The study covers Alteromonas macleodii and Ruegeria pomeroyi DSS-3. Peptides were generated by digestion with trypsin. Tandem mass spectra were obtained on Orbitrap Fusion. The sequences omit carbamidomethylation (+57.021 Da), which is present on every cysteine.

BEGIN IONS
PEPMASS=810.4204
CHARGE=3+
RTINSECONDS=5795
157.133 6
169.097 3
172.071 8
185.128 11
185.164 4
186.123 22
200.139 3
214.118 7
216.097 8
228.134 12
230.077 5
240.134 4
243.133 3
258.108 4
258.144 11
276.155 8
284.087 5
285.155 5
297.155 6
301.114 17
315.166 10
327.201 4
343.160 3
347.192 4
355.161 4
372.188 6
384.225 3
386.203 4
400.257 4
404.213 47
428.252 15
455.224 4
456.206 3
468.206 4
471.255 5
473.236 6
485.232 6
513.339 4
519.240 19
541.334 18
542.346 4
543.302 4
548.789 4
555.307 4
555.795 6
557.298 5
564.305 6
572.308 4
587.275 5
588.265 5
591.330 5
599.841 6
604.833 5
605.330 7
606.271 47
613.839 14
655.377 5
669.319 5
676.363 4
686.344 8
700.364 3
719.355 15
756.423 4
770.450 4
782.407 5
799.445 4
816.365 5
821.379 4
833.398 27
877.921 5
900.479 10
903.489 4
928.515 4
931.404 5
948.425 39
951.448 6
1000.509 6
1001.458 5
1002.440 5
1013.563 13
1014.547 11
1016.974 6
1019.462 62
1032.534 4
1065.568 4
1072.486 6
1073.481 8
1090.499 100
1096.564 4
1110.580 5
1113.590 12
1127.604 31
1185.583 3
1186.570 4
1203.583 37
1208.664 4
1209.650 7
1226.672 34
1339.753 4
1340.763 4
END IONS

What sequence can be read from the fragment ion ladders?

The uncharged mass of the precursor at m/z 810.4204 (3+) is 2428.239 Da.

y ladder, read from the C-terminal end, beginning with water plus a proton (19.018):
y2 276.155: +257.137 = possibly E + K, or R + T
y3 347.192: +71.037 = A
y4 404.213: +57.021 = G
y5 519.240: +115.027 = D
y6 606.271: +87.031 = S
y7 719.355: +113.084 = L/I
y8 833.398: +114.043 = N
y9 948.425: +115.027 = D
y10 1019.462: +71.037 = A
y11 1090.499: +71.037 = A
y12 1203.583: +113.084 = L/I
MH+ - last y ion: 1225.66 = an unassigned stretch

b ladder (N-terminus first), start = proton (1.007):
b2 186.123: +185.116 = possibly G + K
b3 315.166: +129.043 = E
b4 428.252: +113.086 = L/I
b5 541.334: +113.082 = L/I
b6 655.377: +114.043 = N
b7 756.423: +101.046 = T
b9 900.479: +144.056 = possibly G + S
b10 1013.563: +113.084 = L/I
b11 1127.604: +114.041 = N
b12 1226.672: +99.068 = V
b13 1339.753: +113.081 = L/I

Sequence with mass gaps: (185.116 Da)ELLNT(144.056 Da)LNVLAADNLSDGA(257.137 Da). Leu and Ile weigh the same, so both are written L.

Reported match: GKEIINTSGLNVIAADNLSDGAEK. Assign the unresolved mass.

- GK: calculated 185.116, observed 185.116
- SG: calculated 144.053, observed 144.056
- EK: calculated 257.138, observed 257.137
Whole peptide: calculated 2428.245 Da, measured 2428.239.

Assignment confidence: confident
Ions assigned:
ion	m/z
int. IA-CO	157.13
b2-NH3	169.10
int. IA	185.13
b2	186.12
int. IN-CO	200.14
int. NV	214.12
int. NT	216.10
int. IN	228.13
int. DN	230.08
int. EI	243.13
int. AAD	258.11
y2-H2O	258.14
y2	276.16
int. GLN	285.16
b3-H2O	297.16
int. ADN	301.11
b3	315.17
int. LNV	327.20
int. DNL	343.16
y3	347.19
int. SGLN	372.19
int. GLNV	384.23
y4-H2O	386.20
a4	400.26
y4	404.21
b4	428.25
a5	513.34
y5	519.24
b5	541.33
b11-NH3^2	555.80
b11^2	564.31
y6-H2O	588.27
b12-H2O^2	604.83
b12-NH3^2	605.33
y6	606.27
b12^2	613.84
b6	655.38
y7	719.36
b7	756.42
y8-NH3	816.37
y8	833.40
b9	900.48
b18-H2O^2	903.49
y9-NH3	931.40
y9	948.43
y10-H2O	1001.46
y10-NH3	1002.44
b10	1013.56
y10	1019.46
y11-H2O	1072.49
y11-NH3	1073.48
y11	1090.50
b11-NH3	1110.58
b11	1127.60
y12-H2O	1185.58
y12	1203.58
b12-H2O	1208.66
b12-NH3	1209.65
b12	1226.67
b13	1339.75
b13 13C	1340.76